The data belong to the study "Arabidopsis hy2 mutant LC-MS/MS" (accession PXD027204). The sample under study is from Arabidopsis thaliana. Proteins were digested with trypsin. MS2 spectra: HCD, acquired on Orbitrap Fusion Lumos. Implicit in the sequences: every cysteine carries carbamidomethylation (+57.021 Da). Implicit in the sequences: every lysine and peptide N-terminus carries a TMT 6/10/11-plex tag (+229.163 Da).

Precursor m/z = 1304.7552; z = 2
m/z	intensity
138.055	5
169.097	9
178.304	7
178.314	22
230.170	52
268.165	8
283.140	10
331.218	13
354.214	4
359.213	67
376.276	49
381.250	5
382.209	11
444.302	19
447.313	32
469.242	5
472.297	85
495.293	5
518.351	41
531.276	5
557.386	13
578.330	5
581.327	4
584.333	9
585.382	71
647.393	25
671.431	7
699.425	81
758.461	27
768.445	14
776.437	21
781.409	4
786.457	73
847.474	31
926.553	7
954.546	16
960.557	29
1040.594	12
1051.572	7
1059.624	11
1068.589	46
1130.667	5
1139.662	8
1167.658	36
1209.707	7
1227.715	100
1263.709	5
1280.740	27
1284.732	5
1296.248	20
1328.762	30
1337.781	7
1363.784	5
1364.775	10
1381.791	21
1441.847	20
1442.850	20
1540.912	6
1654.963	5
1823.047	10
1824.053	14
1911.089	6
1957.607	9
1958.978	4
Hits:
- ELINSPANVLTPAVLAEEAAK 0.99
Modifications: only the fixed ones
Formula: C111[13C]8H200N26[15N]2O36
Theoretical neutral mass: 2607.4889 Da
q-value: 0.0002
Measured neutral mass: 2607.496 Da
Residues whose order the peaks leave open: P6-A7
What each peak is: 169.097 [int PA] | 230.170 [tag ion] | 268.165 [int PAV] | 283.140 [int PAN] | 331.218 [a1] | 359.213 [b1] | 376.276 [y1] | 381.250 [int PAVL] | 382.209 [int PANV] | 444.302 [a2] | 447.313 [y2] | 472.297 [b2] | 495.293 [int PANVL] | 518.351 [y3] | 557.386 [a3] | 581.327 [int PAVLAE] | 585.382 [b3] | 647.393 [y4] | 671.431 [a4] | 699.425 [b4] | 758.461 [a5] | 768.445 [b5-H2O] | 776.437 [y5] | 786.457 [b5] | 847.474 [y6] | 926.553 [a7] | 954.546 [b7] | 960.557 [y7] | 1040.594 [a8] | 1051.572 [b8-NH3] | 1059.624 [y8] | 1068.589 [b8] | 1130.667 [y9] | 1139.662 [a9] | 1167.658 [b9] | 1209.707 [y10-H2O] | 1227.715 [y10] | 1263.709 [b10-NH3] | 1280.740 [b10] | 1296.248 [precursor-NH3^2+] | 1328.762 [y11] | 1363.784 [b11-H2O] | 1364.775 [b11-NH3] | 1381.791 [b11] | 1441.847 [y12] | 1442.850 [y12 M+1] | 1540.912 [y13] | 1654.963 [y14] | 1823.047 [y16] | 1824.053 [y16 M+1]